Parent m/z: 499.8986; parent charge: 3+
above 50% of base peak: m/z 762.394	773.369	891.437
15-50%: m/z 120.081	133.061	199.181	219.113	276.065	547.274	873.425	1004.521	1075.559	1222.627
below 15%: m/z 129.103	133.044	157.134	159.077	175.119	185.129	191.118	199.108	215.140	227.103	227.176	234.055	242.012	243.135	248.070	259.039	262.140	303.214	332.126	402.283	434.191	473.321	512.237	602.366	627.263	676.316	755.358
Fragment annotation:
120.08 imm. F
133.04 imm. C(cam)
157.13 internal AL-CO
175.12 y1
185.13 internal AL
191.12 internal FA-CO
215.14 internal LE-CO
219.11 internal FA
243.14 internal LE
248.07 a2
276.07 b2
303.21 y2
402.28 y3
473.32 y4
602.37 y5
762.39 y6
873.43 y7-H2O
891.44 y7
1004.52 y8
1075.56 y9
1222.63 y10
Best candidate: DC(cam)FALEC(cam)EAVKR (confident)
Elemental formula: C62H100N18O21S2
Monoisotopic mass: 1496.6752 Da
Intensity explained: 58%
Observed mass: 1496.674 Da
Order not fixed by the main ion series: D1-C2

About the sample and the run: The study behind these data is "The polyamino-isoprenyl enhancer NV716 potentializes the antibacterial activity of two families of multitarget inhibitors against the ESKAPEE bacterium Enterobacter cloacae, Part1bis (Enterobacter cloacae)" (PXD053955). Organism of origin: Enterobacter cloacae. The study tests whether the membrane-permeabilizing enhancer NV716 lets oxadiazolone (OX) and cyclipostin/cyclophostin (CyC) inhibitors act on Enterobacter cloacae. It identifies their protein targets by click-chemistry activity-based protein profiling. Cultures were treated with alkyne probes iBPyneOX or CyC32yne plus NV716, or DMSO plus NV716 as the control. Biotin-clicked proteins were enriched on streptavidin and compared by label-free quantification. Recorded for this sample: strain: ATCC 23355; material: cell lysate; extract: streptavidin enrichment of click-labelled proteins. Protein digestion was performed with trypsin. Acquisition instrument: Q Exactive Plus. Note that fragments of known charge are reported as if singly charged.